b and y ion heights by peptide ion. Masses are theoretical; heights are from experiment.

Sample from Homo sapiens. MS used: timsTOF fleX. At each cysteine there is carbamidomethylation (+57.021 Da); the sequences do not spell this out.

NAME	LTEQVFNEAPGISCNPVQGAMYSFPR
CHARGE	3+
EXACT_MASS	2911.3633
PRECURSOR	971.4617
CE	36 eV
# Ion m/z,int,Ion
763.848,67,y13^2
800.376,66,y6
807.364,79,y14^2
871.413,73,y7
928.435,15,y8
940.943,88,y17^2
961.463,37,b8
976.461,49,y18^2
1032.500,47,b9
1056.493,59,y9
1098.004,15,y20^2
1252.614,100,y11
END

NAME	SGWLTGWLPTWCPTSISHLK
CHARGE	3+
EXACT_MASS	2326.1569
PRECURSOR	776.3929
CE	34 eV
# Ion m/z,int,Ion
863.443,64,y14^2
882.504,68,y8
891.953,57,y15^2
901.457,81,b8
942.477,72,y16^2
999.019,100,y17^2
1042.535,81,y9
1092.059,62,y18^2
1099.557,62,b10
END

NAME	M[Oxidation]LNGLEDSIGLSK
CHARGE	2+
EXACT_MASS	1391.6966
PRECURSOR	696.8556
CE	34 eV
# Ion m/z,int,Ion
848.436,79,y8
876.377,44,b8
961.520,89,y9
989.461,39,b9
1018.542,100,y10
1132.584,16,y11
END

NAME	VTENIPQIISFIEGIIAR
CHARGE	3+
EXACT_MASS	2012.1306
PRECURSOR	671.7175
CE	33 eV
# Ion m/z,int,Ion
895.488,44,b8
918.541,26,y8
1005.573,100,y9
1008.572,15,b9
1095.604,17,b10
END

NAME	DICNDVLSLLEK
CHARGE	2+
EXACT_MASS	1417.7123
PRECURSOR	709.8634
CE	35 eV
# Ion m/z,int,Ion
389.149,100,b3
503.192,10,b4
589.356,17,y5
830.371,11,b7
916.535,22,y8
917.403,11,b8
1030.487,7,b9
1030.578,95,y9
1143.571,3,b10
1190.609,33,y10
END

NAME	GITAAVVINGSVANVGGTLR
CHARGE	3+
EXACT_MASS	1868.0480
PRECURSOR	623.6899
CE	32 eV
# Ion m/z,int,Ion
716.405,100,y7
787.442,43,y8
886.510,30,y9
973.543,20,y10
983.552,14,b11
1030.564,77,y11
1144.607,61,y12
1356.759,33,y14
END